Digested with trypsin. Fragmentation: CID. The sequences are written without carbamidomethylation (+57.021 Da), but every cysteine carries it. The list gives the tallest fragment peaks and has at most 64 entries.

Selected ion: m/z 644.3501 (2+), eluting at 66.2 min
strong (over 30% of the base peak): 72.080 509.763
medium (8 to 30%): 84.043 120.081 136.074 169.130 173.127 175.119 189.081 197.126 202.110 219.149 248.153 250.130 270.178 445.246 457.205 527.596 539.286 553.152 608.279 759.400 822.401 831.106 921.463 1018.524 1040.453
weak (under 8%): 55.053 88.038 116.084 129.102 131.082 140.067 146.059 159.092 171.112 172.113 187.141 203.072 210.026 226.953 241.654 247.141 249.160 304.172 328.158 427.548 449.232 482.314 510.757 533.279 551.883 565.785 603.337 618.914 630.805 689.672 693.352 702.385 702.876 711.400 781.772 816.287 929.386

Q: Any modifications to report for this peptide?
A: No, there is none to report.

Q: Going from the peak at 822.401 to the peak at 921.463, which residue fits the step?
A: A gap of 99.062 fits valine (V), residue mass 99.068.

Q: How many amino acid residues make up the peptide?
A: Its length is 12 residues.

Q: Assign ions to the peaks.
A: 449.232 = y4; 693.352 = y6 +MI; 822.401 = y7 +E; 921.463 = y8 +V; 1018.524 = y9 +P; 509.763 = y9++; 171.112 = b2 +LG; 270.178 = b3 +V; 129.102 = y1-H2O; 457.205 = internal PVEM; 72.080 = immonium V; 84.043 = immonium E-H2O

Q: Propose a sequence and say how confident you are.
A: LGVPVEMISNTK (0.99)

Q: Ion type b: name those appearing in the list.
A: b2 and b3.

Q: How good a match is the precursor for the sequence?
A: Error -3.7 ppm vs. calculated m/z 644.3525.

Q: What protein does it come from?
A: Lysine--tRNA ligase (lysS, I3R5Y4), residues 153 to 164.